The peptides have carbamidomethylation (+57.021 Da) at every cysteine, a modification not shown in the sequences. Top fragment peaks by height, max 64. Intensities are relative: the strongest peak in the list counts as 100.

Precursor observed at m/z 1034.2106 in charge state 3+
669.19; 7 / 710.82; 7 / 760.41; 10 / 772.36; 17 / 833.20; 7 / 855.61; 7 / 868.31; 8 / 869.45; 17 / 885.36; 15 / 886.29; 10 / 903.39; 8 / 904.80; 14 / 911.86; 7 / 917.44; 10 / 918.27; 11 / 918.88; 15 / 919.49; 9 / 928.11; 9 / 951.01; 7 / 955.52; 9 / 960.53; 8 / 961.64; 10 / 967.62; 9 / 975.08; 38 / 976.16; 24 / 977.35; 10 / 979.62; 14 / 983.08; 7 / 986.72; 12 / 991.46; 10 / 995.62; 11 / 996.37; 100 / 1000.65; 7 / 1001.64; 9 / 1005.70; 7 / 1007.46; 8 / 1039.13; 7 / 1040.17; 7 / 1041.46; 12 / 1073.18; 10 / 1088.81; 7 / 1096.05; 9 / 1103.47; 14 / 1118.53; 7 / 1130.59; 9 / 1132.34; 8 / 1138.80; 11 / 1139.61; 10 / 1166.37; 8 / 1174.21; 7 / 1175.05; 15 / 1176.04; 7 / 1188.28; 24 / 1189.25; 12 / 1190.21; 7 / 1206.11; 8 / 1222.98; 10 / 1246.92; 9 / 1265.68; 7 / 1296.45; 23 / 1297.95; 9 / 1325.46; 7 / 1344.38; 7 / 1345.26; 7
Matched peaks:
1265.68  y12
869.45  b15^2
918.88  b16^2 +V
975.08  b17^2 +L
1039.13  b18^2 +K
1103.47  b19^2 +Q
1138.80  b20^2 +A
1188.28  b21^2 +V
1296.45  b23^2 +SE
1007.46  y10-NH3
996.37  y27^3 or b9-NH3
Potential peptides:
- DLNNAREISRHIVFAVLKQAVSEGM[+15.9949]STV - 90%
Modifications: oxidation on M25
Chemical formula: C133H222N40O43S
Explained intensity: 35%
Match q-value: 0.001
From protein: NAD-dependent malic enzyme (mae2, P40375)
Taxon: Schizosaccharomyces pombe
Neutral mass: 3099.610 Da
Order not fixed by the main ion series: D1-A15, S22-E23, G24-V28

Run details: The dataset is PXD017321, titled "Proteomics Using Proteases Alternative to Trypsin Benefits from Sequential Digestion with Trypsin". The specimen is from Schizosaccharomyces pombe OY26. The sample: strain: oy26; material: whole cell lysate; extract: in-gel digest with AspN. Proteins were cut into peptides with Asp-N. Precursors were fragmented using CID; instrument: LTQ Orbitrap Elite. Fragment tolerance: 0.5 m/z.